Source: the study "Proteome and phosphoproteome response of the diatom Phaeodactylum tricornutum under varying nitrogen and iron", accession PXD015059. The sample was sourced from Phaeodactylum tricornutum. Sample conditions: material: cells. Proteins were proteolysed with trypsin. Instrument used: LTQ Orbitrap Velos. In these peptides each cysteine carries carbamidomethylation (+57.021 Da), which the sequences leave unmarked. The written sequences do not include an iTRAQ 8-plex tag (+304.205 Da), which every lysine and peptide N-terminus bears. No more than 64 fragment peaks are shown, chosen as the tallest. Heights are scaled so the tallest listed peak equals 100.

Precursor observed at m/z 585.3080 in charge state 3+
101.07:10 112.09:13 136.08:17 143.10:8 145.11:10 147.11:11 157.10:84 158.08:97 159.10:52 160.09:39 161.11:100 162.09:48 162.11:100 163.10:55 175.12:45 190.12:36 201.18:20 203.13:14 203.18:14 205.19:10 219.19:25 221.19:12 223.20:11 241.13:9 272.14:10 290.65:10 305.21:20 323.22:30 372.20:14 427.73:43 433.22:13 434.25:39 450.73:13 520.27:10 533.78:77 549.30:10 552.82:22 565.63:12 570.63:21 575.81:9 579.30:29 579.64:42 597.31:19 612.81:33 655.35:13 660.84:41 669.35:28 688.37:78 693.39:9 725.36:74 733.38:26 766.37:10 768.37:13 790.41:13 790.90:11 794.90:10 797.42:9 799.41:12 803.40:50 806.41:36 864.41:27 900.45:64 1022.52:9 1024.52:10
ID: EYTRPDGTIQNR
How sure: firm
Alternatives: nothing close
Mods: only the fixed ones
Molecular formula: C67[13C]7H120N23[15N]O25
Theoretical neutral mass: 1752.9062 Da
Intensity explained: 39%
Backbone bonds with an ion: 9 of 11
Protein: Apyrase (PHATRDRAFT_14301, B7G4G2)
Protein positions: 135-146
Taxon: Phaeodactylum tricornutum
Stretches of unproven order: T3-R4, G7-T8
What each peak is: {"imm(Q)": 101.07, "imm(R-NH3)": 112.09, "imm(Y)": 136.08, "y1": 175.12, "y2-NH3": 272.14, "intact tag": 305.21, "b4(2+)": 427.73, "b1": 434.25, "y8(2+)": 450.73, "y9-NH3(2+)": 520.27, "b6(2+)": 533.78, "y10(2+)": 579.30, "precursor-NH3(3+)": 579.64, "b2": 597.31, "b8(2+)": 612.81, "y11(2+)": 660.84, "b9(2+)": 669.35, "y6": 688.37, "b10(2+)": 733.38, "b11(2+)": 790.41, "y7": 803.40, "y8": 900.45}